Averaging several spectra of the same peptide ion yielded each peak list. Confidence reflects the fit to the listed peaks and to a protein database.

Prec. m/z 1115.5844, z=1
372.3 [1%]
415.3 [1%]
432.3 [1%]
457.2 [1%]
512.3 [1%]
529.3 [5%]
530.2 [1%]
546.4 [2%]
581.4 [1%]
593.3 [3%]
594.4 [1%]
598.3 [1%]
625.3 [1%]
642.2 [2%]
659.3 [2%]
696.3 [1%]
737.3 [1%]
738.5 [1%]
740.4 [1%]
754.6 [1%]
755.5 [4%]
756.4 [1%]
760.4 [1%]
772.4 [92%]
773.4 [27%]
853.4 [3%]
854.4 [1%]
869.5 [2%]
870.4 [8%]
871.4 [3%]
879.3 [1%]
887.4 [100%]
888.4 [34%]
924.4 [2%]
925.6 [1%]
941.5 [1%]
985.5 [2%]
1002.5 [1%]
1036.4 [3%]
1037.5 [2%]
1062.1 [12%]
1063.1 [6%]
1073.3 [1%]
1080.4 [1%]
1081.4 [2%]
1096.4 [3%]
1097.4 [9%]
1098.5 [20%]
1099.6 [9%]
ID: LDDLINWAR (0.99)
Elemental formula: C50H78N14O15; Matched intensity: 74%; Residues whose order the peaks leave open: L1-D2, L4-R9
Fragment matches: y6 772.4 | y6 iso1 773.4 | y7 887.4 | y7 iso1 888.4 | precursor-H2O 1097.4 | precursor-NH3 1098.5

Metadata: Derived from Rattus norvegicus. Acquired with CID fragmentation. Low-resolution MS/MS; allow 0.5 m/z on fragment masses.